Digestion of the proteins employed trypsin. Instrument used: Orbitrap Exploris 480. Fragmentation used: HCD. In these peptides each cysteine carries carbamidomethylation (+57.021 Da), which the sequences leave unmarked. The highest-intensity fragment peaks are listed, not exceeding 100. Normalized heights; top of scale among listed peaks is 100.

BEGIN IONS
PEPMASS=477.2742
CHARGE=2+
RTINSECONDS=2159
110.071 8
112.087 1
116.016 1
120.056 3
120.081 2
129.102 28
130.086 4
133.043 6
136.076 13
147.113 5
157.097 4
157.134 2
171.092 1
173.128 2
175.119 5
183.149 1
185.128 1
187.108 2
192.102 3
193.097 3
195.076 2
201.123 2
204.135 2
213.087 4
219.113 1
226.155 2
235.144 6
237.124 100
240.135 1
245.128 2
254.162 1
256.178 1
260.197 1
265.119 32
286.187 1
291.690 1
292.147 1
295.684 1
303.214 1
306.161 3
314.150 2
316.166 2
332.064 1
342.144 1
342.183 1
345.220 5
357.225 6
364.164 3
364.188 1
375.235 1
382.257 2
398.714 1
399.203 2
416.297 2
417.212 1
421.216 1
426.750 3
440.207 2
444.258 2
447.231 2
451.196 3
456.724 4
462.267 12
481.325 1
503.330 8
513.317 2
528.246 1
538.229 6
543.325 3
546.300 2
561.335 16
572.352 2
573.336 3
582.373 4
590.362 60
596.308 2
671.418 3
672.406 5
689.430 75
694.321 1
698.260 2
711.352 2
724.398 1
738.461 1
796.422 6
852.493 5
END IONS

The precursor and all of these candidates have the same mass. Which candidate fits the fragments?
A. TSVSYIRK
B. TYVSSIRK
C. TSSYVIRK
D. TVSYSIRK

TYVSSIRK, option B.

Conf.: 99%
Peak annotations: 237.124 = a2, 689.430 = y6, 590.362 = y5, 265.119 = b2, 129.102 = y1-H2O, 136.076 = imm(Y), 503.330 = y4, 357.225 = SIR internal, 852.493 = y7, 147.113 = y1, 345.220 = y6++, 672.406 = y6-NH3, 130.086 = y1-NH3, 426.750 = y7++, 671.418 = y6-H2O, 573.336 = y5-NH3, 416.297 = y3, 173.128 = SI-CO internal, 444.258 = SSIR internal, 187.108 = VS internal, 572.352 = y5-H2O, 201.123 = SI internal, 112.087 = imm(R-NH3), 286.187 = y2-NH3, 364.188 = b3, 295.684 = y5++, 303.214 = y2